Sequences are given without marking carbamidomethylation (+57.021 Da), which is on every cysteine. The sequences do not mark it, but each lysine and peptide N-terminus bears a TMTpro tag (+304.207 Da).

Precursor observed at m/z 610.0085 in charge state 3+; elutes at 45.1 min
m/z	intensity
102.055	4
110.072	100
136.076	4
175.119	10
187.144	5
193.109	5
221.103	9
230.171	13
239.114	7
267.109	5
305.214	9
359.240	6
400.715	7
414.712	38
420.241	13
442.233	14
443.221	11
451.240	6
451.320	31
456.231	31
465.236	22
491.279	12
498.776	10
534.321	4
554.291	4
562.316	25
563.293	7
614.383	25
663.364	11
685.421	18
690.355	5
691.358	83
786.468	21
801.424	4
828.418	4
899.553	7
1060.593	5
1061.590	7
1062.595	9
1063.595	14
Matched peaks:
451.320 y(1) +K
614.383 y(2) +Y
685.421 y(3) +A
786.468 y(4) +T
899.553 y(5) +L
420.241 b(1) +D
491.279 b(2) +A
562.316 b(3) +A
691.358 b(4) +E
828.418 b(5) +H
414.712 b(5)^2
465.236 b(6)^2 +T
456.231 b(6)-18^2
563.293 b(8)-18^2
534.321 a(3)
663.364 a(4)
221.103 internal-HT-18
239.114 internal-HT
267.109 internal-EH
102.055 imm E
110.072 imm H
136.076 imm Y
305.214 cleaved tag
Sequence: DAAEHTLTAYK [confident]
Mods: only the fixed ones; Formula: C69[13C]14H132N16[15N]4O25; Monoisotopic mass: 1827.0024 Da; Precursor error: +0.7 ppm; Cleavages seen: 10 of 10; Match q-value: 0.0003; Measured neutral mass: 1827.004 Da; Order taken from the database: none

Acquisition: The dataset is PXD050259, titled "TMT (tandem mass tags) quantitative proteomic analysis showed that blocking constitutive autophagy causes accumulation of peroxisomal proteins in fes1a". The sample was sourced from Arabidopsis thaliana. Recorded for this sample: material: seedlings; medium: MS solid medium. Protease for the digest: trypsin. The instrument in this experiment was Q Exactive HF; ions were fragmented by HCD.